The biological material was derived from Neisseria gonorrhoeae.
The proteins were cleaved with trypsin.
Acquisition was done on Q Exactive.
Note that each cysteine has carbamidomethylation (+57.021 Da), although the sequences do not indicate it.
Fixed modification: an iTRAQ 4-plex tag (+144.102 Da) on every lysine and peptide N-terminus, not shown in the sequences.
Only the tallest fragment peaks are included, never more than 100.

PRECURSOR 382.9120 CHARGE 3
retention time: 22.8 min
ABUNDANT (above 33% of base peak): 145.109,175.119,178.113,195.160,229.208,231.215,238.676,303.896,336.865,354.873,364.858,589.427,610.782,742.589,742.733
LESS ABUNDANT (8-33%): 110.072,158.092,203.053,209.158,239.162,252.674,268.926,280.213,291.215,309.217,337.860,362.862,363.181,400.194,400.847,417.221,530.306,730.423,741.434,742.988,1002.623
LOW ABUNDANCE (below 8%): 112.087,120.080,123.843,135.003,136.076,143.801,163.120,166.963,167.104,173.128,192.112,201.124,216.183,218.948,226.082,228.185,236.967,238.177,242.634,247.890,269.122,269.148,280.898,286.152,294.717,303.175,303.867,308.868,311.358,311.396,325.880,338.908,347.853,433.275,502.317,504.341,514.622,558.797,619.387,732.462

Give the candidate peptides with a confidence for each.
KSLINQR
Assignment confidence: 99%
Alternatives: none

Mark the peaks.
589.427 a3, 175.119 y1, 145.109 whole tag, 309.217 b3++, 417.221 y3, 530.306 y4, 209.158 b1++, 252.674 b2++, 158.092 y1-NH3, 400.194 y3-NH3, 730.423 y6, 504.341 b2, 112.087 imm(R-NH3), 303.175 y2, 286.152 y2-NH3

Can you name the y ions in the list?
y1, y2, y3, y4 and y6.

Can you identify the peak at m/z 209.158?
The ion at m/z 209.158 is b1++, corresponding to the first residue (K), charge 2+.